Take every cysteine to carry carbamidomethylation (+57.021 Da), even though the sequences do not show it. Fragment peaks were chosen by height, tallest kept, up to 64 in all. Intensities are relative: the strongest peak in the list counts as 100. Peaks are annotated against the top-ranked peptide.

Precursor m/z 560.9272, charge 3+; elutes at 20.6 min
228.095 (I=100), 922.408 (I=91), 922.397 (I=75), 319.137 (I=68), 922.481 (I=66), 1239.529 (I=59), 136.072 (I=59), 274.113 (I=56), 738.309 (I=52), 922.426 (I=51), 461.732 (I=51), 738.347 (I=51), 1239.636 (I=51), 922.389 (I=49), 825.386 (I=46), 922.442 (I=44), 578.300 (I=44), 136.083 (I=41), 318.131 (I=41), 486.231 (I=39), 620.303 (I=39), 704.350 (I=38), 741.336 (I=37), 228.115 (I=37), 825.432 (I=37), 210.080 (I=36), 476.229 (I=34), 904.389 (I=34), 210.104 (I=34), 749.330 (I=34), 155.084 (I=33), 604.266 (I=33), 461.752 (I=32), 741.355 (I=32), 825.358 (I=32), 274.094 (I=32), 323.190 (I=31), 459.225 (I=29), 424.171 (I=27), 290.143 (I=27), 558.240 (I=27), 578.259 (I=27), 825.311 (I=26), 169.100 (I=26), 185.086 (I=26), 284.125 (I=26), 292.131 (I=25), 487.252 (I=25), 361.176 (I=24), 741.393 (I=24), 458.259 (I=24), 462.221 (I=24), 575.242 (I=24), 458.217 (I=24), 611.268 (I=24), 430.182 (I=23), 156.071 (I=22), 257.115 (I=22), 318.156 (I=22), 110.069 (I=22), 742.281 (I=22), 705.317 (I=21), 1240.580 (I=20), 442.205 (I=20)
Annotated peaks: 156.071 -> y1, 319.137 -> y2, 575.242 -> y4, 738.309 -> y5, 825.358 -> y6, 922.408 -> y7, 1239.529 -> y10, 274.094 -> b3, 442.205 -> b5, 430.182 -> y3-NH3, 558.240 -> y4-NH3, 904.389 -> y7-H2O, 611.268 -> y10-H2O^2+, 424.171 -> b5-H2O, 578.259 -> b7-H2O, 741.336 -> b8-H2O, 486.231 -> internal-PAPGY, 604.266 -> internal-PSYQQ, 110.069 -> imm H, 136.072 -> imm Y
Proposed peptides:
1) DGTPAPGYPSYQQYH, probability 75%
2) EGTPGPGYPSYQQYH, probability 20%
More than one sequence is compatible with the scan.

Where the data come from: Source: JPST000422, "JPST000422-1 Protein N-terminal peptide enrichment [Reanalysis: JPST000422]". Development of CHAMP, a method enriching protein N-terminal peptides by TrypN digestion followed by strong cation exchange chromatography without chemical derivatization. These runs are gradient SCX fractions of TrypN-digested HEK293T cell lysate peptides, each analysed by nanoLC-MS/MS to map where N-terminal and internal peptides elute. Conditions of this sample: run type: fraction series; organism: Homo sapiens; strain: HEK293T; material: cells; extract: TrypN digest, SCX salt gradient fractionation; fraction: SCX fraction 16. The proteins were cleaved with trypsin. Note that the instrument was Orbitrap Fusion Lumos.